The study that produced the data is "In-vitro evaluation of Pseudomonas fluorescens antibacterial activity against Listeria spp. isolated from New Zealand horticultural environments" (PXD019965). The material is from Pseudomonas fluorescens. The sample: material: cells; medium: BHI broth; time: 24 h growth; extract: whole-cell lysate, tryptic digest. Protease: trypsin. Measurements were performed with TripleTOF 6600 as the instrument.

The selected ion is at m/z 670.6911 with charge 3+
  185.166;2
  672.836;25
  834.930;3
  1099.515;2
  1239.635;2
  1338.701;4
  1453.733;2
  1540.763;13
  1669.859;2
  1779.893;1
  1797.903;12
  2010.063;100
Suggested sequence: IVEKSDVPALQNC(cam)PQRR, probability 90%
Mods: carbamidomethylation on C13 | Formula: C84H144N28O27S | Theoretical neutral mass: 2009.0476 Da | Precursor mass error: +1.9 ppm | Share of listed intensity explained: 83% | Bonds covered: 6 of 16 | Protein's organism: Pseudomonas fluorescens | Order not shown by the fragments: I1-V2, P8-R17
Ion assignments:
- y10, 1239.635
- y11, 1338.701
- y12, 1453.733
- y13, 1540.763
- y14 2+, 834.930
- y15, 1797.903
- y15-H2O, 1779.893
- a2, 185.166
- prec, 2010.063